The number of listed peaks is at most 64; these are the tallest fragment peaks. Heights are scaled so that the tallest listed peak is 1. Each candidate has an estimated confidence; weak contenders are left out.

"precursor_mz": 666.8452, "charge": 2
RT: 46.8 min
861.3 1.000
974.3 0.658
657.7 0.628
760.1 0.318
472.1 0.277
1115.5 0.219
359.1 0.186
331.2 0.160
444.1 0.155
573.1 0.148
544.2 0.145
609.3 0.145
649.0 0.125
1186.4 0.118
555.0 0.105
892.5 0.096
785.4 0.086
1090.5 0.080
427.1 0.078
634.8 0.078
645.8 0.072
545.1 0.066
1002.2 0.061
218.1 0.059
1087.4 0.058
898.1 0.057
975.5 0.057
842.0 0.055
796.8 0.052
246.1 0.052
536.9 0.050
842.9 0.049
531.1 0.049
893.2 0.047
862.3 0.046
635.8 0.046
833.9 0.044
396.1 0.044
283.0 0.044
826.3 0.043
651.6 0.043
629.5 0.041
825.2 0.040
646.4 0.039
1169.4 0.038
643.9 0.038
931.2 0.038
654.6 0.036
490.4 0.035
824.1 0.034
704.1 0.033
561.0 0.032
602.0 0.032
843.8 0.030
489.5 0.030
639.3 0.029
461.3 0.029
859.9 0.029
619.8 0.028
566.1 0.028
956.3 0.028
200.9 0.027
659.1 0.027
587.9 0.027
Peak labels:
y3 +LAK: 331.2
y5 +EA: 531.1
y7 +ND: 760.1
y8 +T: 861.3
y9 +L: 974.3
y10^2 +I: 544.2
b3 +GGM: 246.1
b4 +I: 359.1
b5 +L: 472.1
b6 +T: 573.1
b9 +NDE: 931.2
b10 +A: 1002.2
b11 +L: 1115.5
b12 +A: 1186.4
y2-NH3: 200.9
y9-H2O: 956.3
b6-H2O: 555.0
b8-NH3: 785.4
b12-NH3: 1169.4
a5: 444.1
parent-H2O^2: 657.7
y8 iso1: 862.3
Potential peptides:
* GGMILTNDEALAK (99%)
Measured neutral mass: 1331.676 Da
Order not shown by the fragments: G1-M3, N7-D8

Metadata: Digestion: trypsin. Instrument: Orbitrap Fusion Lumos, CID. Fragment masses are of low resolution, good to about 0.5 m/z.